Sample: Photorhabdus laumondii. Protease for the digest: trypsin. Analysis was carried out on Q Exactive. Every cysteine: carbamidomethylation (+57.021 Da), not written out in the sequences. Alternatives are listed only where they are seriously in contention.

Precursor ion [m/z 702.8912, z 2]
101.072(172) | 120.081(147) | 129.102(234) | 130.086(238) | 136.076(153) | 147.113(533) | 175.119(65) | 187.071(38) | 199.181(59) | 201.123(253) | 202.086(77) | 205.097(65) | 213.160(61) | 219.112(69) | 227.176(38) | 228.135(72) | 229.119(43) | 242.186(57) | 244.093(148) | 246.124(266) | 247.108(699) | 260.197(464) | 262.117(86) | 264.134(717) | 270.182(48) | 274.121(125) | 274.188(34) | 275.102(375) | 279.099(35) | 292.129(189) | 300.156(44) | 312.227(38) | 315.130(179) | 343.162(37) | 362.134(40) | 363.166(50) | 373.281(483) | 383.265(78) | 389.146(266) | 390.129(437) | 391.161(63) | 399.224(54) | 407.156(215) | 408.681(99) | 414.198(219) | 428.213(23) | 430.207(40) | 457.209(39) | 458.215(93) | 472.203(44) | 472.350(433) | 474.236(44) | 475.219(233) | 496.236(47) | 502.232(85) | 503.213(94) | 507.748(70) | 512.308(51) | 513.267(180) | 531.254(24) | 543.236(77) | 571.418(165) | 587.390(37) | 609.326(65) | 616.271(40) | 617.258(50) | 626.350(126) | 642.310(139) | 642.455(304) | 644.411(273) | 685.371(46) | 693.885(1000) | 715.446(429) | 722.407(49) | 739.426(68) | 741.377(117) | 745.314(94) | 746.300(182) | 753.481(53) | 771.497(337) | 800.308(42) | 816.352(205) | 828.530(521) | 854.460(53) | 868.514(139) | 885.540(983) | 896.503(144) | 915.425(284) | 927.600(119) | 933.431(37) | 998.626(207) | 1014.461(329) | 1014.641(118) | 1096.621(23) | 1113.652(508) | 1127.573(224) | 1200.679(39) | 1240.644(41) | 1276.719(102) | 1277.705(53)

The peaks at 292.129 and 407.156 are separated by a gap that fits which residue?
Observed difference: 115.027. Matching residue: aspartate (D). Residue mass: 115.027.

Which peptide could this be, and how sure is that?
QYDINEAVVLLK - 0.99

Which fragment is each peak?
693.89 p-H2O(2+); 885.54 y8; 264.13 a2; 147.11 y1; 1113.65 y10; 373.28 y3; 260.20 y2; 390.13 b3-NH3; 472.35 y4; 275.10 b2-NH3; 771.50 y7; 642.46 y6; 915.43 b8-H2O; 389.15 b3-H2O; 201.12 internal DI-CO; 130.09 y1-NH3; 129.10 y1-H2O; 1127.57 b10-H2O; 414.20 internal NEAV; 407.16 b3; 998.63 y9; 816.35 b7-H2O; 292.13 b2; 746.30 b6-NH3; 315.13 internal NEA; 101.07 a1; 571.42 y5; 136.08 imm. Y; 244.09 internal NE; 868.51 y8-NH3; 274.12 b2-H2O; 1276.72 y11; 745.31 b6-H2O; 503.21 b4-NH3; 502.23 b4-H2O; 383.27 internal AVVL; 228.14 internal IN; 213.16 internal VL; 199.18 internal LL-CO; 242.19 y2-H2O; 399.22 internal EAVV; 753.48 y7-H2O; 1277.71 y11 isotope; 617.26 b5-NH3; 270.18 internal AVV; 472.20 internal DINE; 300.16 internal EAV; 229.12 internal DI; 616.27 b5-H2O; 227.18 internal LL; 312.23 internal VVL; 343.16 internal DIN; 933.43 b8; 279.10 internal YD; 1096.62 y10-NH3; 428.21 internal INEA
Likely interfering peptide: FGGESVLAGSIIVR (2+), giving 175.12 y1; 205.10 b2; 262.12 b3; 274.19 y2; 391.16 b4; 587.39 y5; 644.41 y6; 715.45 y7; 828.53 y8; 927.60 y9; 1014.64 y10; 1200.68 y12